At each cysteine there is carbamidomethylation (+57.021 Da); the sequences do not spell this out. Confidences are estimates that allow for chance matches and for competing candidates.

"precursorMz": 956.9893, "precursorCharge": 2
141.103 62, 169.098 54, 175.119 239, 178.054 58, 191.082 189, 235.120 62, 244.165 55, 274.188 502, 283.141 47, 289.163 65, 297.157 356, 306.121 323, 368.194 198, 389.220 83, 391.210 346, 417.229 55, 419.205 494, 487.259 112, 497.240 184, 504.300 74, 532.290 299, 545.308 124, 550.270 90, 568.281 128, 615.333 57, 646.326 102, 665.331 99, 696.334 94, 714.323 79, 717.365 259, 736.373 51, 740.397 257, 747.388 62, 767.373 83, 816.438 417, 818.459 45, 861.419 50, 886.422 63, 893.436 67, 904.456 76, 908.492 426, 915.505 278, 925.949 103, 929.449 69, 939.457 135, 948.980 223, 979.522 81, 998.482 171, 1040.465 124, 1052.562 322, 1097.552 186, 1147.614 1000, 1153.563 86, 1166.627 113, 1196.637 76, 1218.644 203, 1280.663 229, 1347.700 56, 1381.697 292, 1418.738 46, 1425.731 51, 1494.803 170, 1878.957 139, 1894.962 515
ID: (pyro)-QGHILTNNHVVASAAQGGR - very high
Formula: C80H129N29O26
Error: -1.2 ppm
Matched intensity: 38%
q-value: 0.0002
Order not shown by the fragments: Q1-H3, S13-A14, A15-Q16
Assignments:
  175.119 y1
  289.163 y3
  306.121 b3
  391.210 a4
  419.205 b4
  532.290 b5
  615.333 b6-18
  646.326 y7
  717.365 y8
  747.388 b7
  816.438 y9
  861.419 b8
  915.505 y10
  998.482 b9
  1052.562 y11
  1097.552 b10
  1280.663 y13
  1381.697 y14
  1425.731 b14

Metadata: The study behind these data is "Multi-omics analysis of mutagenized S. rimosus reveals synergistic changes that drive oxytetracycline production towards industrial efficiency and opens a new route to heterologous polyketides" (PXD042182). Biological source: Streptomyces rimosus subsp. rimosus. The sample: material: cells. The peptides come from proteins digested with trypsin. For these measurements the instrument was Q Exactive HF. Multiply charged fragments may be listed at their singly charged m/z, since the data were charge-deconvoluted.